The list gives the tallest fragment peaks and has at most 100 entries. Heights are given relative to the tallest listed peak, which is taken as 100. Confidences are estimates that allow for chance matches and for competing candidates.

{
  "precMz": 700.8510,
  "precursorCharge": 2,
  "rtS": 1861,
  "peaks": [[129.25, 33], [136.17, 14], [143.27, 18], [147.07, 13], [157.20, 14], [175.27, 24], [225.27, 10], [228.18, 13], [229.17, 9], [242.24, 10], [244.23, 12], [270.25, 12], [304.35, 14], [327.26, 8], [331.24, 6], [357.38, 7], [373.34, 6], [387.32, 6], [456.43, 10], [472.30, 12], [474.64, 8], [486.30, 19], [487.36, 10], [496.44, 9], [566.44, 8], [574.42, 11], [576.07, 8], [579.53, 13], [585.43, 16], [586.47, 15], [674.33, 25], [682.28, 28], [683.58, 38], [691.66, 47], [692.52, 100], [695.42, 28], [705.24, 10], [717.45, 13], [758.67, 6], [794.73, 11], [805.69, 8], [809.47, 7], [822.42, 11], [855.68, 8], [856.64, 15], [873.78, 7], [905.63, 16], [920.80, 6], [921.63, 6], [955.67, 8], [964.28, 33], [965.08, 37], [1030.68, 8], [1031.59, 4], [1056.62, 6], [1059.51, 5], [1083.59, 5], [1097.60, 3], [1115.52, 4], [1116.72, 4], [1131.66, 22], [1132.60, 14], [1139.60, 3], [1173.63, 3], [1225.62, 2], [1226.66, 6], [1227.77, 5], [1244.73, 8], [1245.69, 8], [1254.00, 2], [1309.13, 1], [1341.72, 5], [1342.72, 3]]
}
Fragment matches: y1+ +R = 175.27, y5+ = 579.53, y7+ +YY = 905.63, y9+ +PE = 1131.66, y9++ = 566.44, y10+ +I = 1244.73, b2+ +RI = 270.25, b4+ +PE = 496.44, b6+ +YY = 822.42, b9+ +PYG = 1139.60, y1-H2O+ = 157.20, y2-H2O+ = 244.23, b6-NH3+ = 805.69, a1+ = 129.25, a2+ = 242.24, precursor-H2O++ = 691.66, immonium Y = 136.17, y9+ 13C = 1132.60
Top hit: RIPEYYPYGSR (95%)
Modified residues: none; Theoretical neutral mass: 1399.6884 Da; Explained intensity: 29%; Observed mass: 1399.687 Da; Order taken from the database: P3-E4, P7-G9

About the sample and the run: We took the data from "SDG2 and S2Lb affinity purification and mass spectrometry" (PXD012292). The sample was obtained from Arabidopsis thaliana. The sample: material: seedlings; time: 10 days old. Enzyme: trypsin. Mass spectrometer used: Orbitrap Fusion. Low-resolution MS/MS; allow 0.5 m/z on fragment masses.